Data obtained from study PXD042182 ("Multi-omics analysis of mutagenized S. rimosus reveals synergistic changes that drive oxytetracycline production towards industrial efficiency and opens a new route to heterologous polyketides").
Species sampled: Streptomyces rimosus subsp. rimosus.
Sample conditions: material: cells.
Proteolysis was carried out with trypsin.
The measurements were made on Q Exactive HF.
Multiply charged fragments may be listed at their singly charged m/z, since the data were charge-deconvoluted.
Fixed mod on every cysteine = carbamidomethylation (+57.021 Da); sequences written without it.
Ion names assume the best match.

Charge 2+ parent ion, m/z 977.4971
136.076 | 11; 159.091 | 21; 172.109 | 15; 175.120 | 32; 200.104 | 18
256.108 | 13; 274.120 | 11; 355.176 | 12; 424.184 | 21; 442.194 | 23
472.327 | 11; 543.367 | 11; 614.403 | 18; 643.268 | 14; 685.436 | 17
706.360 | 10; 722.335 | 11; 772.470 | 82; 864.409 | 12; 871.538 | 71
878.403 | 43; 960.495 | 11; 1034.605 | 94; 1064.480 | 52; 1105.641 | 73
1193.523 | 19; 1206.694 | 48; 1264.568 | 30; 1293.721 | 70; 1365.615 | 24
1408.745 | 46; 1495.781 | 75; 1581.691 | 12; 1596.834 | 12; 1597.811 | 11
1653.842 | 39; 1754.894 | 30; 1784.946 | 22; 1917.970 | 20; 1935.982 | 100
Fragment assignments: y1 +R 175.120, y4 +ALL 472.327, y5 +A 543.367, y6 +A 614.403, y7 +A 685.436, y8 +S 772.470, y9 +V 871.538, y10 +Y 1034.605, y11 +A 1105.641, y12 +T 1206.694, y13 +S 1293.721, y14 +D 1408.745, y15 +S 1495.781, y16 +T 1596.834, y17 +G 1653.842, y18 +T 1754.894, b2 +QA 200.104, b5-NH3 442.194, b7-H2O 643.268, a2 172.109, imm(Y) 136.076
Possible peptides:
1. QATGTSDSTAYVSAAAALLR 99%
Molecular formula: C82H136N24O31 | Precursor error: -0.4 ppm | Bonds covered: 16 of 19 | Source protein: Thermophilic serine proteinase (SRIMR7_10645, A0ABY3Z292) | Taxon: Streptomyces rimosus | Neutral mass: 1952.980 Da